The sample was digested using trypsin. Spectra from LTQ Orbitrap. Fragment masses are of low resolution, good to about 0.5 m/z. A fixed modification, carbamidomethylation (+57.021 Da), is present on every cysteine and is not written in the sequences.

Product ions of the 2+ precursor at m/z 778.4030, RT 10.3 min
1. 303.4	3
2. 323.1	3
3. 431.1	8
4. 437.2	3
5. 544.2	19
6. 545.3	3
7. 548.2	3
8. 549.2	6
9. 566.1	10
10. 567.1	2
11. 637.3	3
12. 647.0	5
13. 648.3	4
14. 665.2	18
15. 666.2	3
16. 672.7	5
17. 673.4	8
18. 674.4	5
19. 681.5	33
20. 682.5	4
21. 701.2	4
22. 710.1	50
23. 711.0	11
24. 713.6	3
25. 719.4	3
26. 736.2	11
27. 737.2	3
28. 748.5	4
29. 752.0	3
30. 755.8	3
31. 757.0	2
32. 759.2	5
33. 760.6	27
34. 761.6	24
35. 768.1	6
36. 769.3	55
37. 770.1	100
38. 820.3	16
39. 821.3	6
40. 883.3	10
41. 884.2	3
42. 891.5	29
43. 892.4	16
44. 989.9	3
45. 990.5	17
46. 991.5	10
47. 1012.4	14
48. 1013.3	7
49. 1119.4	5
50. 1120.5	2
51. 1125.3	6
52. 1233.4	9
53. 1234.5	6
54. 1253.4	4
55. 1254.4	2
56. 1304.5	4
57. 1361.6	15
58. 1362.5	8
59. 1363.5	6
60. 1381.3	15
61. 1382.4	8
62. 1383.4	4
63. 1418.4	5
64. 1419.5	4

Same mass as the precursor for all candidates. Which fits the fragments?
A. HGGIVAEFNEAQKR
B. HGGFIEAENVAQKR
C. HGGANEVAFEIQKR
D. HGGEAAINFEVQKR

Answer: C

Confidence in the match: 0.99
Peak annotations:
323.1	b4
431.1	y3
544.2	y4
545.3	y4 isotope
548.2	b6-18
549.2	b6-17
566.1	b6
567.1	b6 isotope
665.2	b7
666.2	b7 isotope
673.4	y5
681.5	y12^2
710.1	y13^2
736.2	b8
737.2	b8 isotope
769.3	p-18^2
770.1	p-17^2
820.3	y6
821.3	y6 isotope
883.3	b9
884.2	b9 isotope
891.5	y7
892.4	y7 isotope
990.5	y8
991.5	y8 isotope
1012.4	b10
1013.3	b10 isotope
1119.4	y9
1120.5	y9 isotope
1125.3	b11
1233.4	y10
1234.5	y10 isotope
1253.4	b12
1254.4	b12 isotope
1304.5	y11
1361.6	y12
1362.5	y12 isotope